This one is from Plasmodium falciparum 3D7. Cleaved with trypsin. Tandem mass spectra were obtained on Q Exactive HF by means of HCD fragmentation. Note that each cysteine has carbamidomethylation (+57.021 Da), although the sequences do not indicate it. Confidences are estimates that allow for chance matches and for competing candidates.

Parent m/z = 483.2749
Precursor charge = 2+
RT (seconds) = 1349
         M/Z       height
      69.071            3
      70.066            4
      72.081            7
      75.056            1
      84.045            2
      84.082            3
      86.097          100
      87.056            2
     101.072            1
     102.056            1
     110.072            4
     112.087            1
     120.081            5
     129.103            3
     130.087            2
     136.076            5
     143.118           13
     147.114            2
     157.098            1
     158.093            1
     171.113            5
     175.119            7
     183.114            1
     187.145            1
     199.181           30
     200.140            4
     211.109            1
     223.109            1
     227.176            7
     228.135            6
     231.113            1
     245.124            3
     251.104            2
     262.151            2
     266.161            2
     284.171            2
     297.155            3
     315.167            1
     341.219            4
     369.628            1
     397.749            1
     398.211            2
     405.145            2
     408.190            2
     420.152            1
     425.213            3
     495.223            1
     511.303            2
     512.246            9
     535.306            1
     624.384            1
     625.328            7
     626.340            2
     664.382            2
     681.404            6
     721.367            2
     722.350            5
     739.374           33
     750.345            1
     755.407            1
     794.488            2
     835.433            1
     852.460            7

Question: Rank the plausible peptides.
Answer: IINLSYSR [99%]

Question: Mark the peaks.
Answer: L/I immonium at 86.097 | y6 at 739.374 | a2 at 199.181 | y4 at 512.246 | b2 at 227.176 | y5 at 625.328 | y1 at 175.119 | y7 at 852.460 | internal-IN at 228.135 | Y immonium at 136.076 | y6-NH3 at 722.350 | b3 at 341.219 | internal-IN-CO at 200.140 | y2-NH3 at 245.124 | internal-NLS-H2O at 297.155 | y3 at 425.213 | N immonium at 87.056 | y2 at 262.151 | y6-H2O at 721.367 | y3-NH3 at 408.190 | internal-SY at 251.104 | y1-NH3 at 158.093 | R-NH3 immonium at 112.087 | internal-SY-CO at 223.109 | internal-NLS at 315.167 | y4-NH3 at 495.223 | y7-NH3 at 835.433

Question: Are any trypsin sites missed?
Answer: Missed sites: 0.

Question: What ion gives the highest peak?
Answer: The ion observed at m/z 86.097 is L/I immonium. It represents the immonium ion of leucine or isoleucine.

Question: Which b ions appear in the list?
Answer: b2 and b3.